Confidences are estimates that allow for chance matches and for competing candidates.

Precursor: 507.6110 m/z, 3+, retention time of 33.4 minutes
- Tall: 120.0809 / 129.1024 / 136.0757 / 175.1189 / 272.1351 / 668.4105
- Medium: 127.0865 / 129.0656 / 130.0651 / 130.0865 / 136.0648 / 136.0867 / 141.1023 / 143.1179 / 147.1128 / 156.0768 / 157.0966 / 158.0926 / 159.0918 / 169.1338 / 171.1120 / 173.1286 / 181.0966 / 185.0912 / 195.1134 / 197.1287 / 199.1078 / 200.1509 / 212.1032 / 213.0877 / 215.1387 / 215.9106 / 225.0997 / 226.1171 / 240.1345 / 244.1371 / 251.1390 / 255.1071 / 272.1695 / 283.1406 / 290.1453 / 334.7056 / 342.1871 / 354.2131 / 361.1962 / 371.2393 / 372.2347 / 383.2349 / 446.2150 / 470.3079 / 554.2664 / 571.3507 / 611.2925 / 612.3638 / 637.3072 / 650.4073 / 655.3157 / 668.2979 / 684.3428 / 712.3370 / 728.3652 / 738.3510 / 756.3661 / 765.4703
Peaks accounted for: 175.1189 -> y1, 371.2393 -> y3, 470.3079 -> y4, 571.3507 -> y5, 668.4105 -> y6, 334.7056 -> y6²⁺, 765.4703 -> y7, 383.2349 -> y7²⁺, 342.1871 -> b3, 554.2664 -> b5, 655.3157 -> b6, 756.3661 -> b7, 354.2131 -> y3-NH3, 650.4073 -> y6-H2O, 637.3072 -> b6-H2O, 738.3510 -> b7-H2O, 158.0926 -> a2, 728.3652 -> a7
First choice: ANRPDTTPPTVPVR (almost certain, 99%)
Modifications: none; Monoisotopic mass: 1519.8107 Da; Matched intensity: 33%; Backbone bonds with an ion: 9 of 13; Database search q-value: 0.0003

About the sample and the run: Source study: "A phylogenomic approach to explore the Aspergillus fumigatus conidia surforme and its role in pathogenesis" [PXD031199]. The proteins had been digested by trypsin. MS/MS acquired on Q Exactive HF.